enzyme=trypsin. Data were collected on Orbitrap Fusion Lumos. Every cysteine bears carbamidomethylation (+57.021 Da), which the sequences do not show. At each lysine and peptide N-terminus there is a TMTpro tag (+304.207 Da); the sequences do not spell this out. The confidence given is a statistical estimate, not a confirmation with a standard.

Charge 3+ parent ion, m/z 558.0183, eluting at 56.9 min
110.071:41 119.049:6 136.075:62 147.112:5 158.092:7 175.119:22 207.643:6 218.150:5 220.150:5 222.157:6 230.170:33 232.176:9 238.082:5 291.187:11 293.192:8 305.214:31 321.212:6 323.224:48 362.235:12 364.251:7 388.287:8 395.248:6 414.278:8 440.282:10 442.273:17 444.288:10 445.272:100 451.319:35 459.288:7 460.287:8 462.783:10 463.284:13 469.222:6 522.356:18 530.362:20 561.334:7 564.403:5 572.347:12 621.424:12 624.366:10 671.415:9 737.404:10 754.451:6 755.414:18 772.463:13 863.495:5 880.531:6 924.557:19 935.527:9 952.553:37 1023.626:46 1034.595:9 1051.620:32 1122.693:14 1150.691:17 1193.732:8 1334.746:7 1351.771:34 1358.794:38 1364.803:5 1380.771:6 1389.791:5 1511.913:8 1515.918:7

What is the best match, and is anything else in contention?
RQVTYVVAK (prob. 99%)

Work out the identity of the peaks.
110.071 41 unknown
119.049 6 unknown
136.075 62 imm(Y)
147.112 5 unknown
158.092 7 unknown
175.119 22 unknown
207.643 6 unknown
218.150 5 unknown
220.150 5 unknown
222.157 6 unknown
230.170 33 unknown
232.176 9 unknown
238.082 5 unknown
291.187 11 unknown
293.192 8 unknown
305.214 31 intact tag
321.212 6 unknown
323.224 48 unknown
362.235 12 unknown
364.251 7 unknown
388.287 8 unknown
395.248 6 b4 2+
414.278 8 unknown
440.282 10 unknown
442.273 17 unknown
444.288 10 unknown
445.272 100 unknown
451.319 35 y1
459.288 7 unknown
460.287 8 unknown
462.783 10 unknown
463.284 13 unknown
469.222 6 unknown
522.356 18 y2
530.362 20 unknown
561.334 7 unknown
564.403 5 unknown
572.347 12 b2-NH3
621.424 12 y3
624.366 10 unknown
671.415 9 b3-NH3
737.404 10 unknown
754.451 6 unknown
755.414 18 unknown
772.463 13 b4-NH3
863.495 5 unknown
880.531 6 unknown
924.557 19 a5
935.527 9 b5-NH3
952.553 37 b5
1023.626 46 a6
1034.595 9 b6-NH3
1051.620 32 b6
1122.693 14 a7
1150.691 17 b7
1193.732 8 unknown
1334.746 7 unknown
1351.771 34 unknown
1358.794 38 unknown
1364.803 5 unknown
1380.771 6 unknown
1389.791 5 unknown
1511.913 8 unknown
1515.918 7 unknown

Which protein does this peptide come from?
pre-rRNA 2'-O-ribose RNA methyltransferase FTSJ3 (Ftsj3, Q9DBE9), residues 787 to 795.

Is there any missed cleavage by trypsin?
Cleavage did not occur after R1; the total is 1.

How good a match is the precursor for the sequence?
Taking 558.0182 as the calculated m/z, the error equals +0.1 ppm.